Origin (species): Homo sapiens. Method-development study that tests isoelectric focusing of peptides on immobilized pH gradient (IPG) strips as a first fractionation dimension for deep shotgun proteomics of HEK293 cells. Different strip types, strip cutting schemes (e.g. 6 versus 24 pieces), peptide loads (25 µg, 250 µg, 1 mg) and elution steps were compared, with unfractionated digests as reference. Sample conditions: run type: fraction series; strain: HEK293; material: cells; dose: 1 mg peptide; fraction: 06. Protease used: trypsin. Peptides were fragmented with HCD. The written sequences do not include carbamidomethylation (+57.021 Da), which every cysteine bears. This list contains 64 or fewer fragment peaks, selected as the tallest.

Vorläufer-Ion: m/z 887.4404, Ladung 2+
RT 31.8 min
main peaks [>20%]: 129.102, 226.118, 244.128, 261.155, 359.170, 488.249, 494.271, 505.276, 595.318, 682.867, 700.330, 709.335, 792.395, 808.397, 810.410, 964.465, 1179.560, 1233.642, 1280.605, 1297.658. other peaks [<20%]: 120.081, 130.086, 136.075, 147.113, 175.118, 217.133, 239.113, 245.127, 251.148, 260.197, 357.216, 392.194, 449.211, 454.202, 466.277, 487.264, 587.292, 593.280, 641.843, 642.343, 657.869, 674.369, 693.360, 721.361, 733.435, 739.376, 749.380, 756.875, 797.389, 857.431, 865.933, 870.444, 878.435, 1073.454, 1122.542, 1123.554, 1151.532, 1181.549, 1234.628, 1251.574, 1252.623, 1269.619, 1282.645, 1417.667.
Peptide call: (+43.01)-TVLHTGSAPSSSTPFNK (very strong)
Formula: C76H120N22O27
Theoretical neutral mass: 1772.8693 Da
Precursor error: -1.7 ppm
Explained intensity: 70%
From protein: Chromodomain-helicase-DNA-binding protein 1 (CHD1, O14646)
Neutral mass: 1772.866 Da
Order taken from the database: T1-V2, P9-S11, S12-T13, P14-F15
Marked peaks:
- imm. F, 120.081
- y1-H2O, 129.102
- y1-NH3, 130.086
- y1, 147.113
- int PF-CO, 217.133
- b2-H2O, 226.118
- int HT, 239.113
- b2, 244.128
- int PF, 245.127
- int LH, 251.148
- y2, 261.155
- b3, 357.216
- int PFN, 359.170
- a4, 466.277
- y4-H2O, 487.264
- y4-NH3, 488.249
- b4, 494.271
- y4, 505.276
- b5, 595.318
- y6, 693.360
- y14-H2O 2+, 700.330
- y14 2+, 709.335
- b7-H2O, 721.361
- b7, 739.376
- y15-H2O 2+, 756.875
- b8-H2O, 792.395
- b8, 810.410
- p-H2O 2+, 878.435
- y9, 964.465
- y11, 1122.542
- y12, 1179.560
- b13, 1269.619
- y13, 1280.605
- y14, 1417.667